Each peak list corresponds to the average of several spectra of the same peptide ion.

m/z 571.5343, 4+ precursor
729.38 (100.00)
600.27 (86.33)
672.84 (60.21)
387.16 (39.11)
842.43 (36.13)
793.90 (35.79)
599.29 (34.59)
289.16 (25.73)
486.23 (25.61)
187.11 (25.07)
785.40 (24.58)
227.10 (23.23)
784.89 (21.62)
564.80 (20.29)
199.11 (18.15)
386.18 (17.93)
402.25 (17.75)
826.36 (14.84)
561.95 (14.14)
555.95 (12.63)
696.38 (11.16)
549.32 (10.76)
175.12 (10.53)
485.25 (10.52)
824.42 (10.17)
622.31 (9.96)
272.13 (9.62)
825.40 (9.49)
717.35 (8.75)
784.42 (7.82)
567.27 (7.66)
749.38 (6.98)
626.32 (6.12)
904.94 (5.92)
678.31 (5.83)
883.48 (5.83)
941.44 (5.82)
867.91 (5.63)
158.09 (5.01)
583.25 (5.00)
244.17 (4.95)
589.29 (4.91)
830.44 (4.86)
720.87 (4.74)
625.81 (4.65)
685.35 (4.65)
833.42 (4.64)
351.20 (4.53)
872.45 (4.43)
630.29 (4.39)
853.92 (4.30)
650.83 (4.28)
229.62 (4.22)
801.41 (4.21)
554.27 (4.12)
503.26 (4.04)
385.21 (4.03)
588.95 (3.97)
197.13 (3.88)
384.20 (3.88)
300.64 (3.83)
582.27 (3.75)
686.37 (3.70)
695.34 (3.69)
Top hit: RN(deam)DVNPEITDRFEFFIGGR
How sure: 0.80
Alternatives: RNDVN(deam)PEITDRFEFFIGGR (prob. 0.15)
Labelled peaks under the best match: {"y1-17": 158.09, "y1": 175.12, "internal PE-28": 199.11, "internal PE": 227.10, "b2": 272.13, "y3": 289.16, "b5^2": 300.64, "b3": 387.16, "y4": 402.25, "b4": 486.23, "y5": 549.32, "y14^3": 561.95, "y9^2": 564.80, "precursor-17^4": 567.27, "b5-17": 583.25, "b5": 600.27, "y10^2": 622.31, "y11^2": 672.84, "y6": 696.38, "y12^2": 729.38, "y13-18^2": 784.89, "y13-18^2 M+1": 785.40, "y13^2": 793.90, "b7": 826.36, "y14-18^2": 833.42, "y14^2": 842.43, "b14^2": 867.91, "b15^2": 941.44}

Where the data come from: The sample material stems from Escherichia coli. Fragment ions were generated by HCD.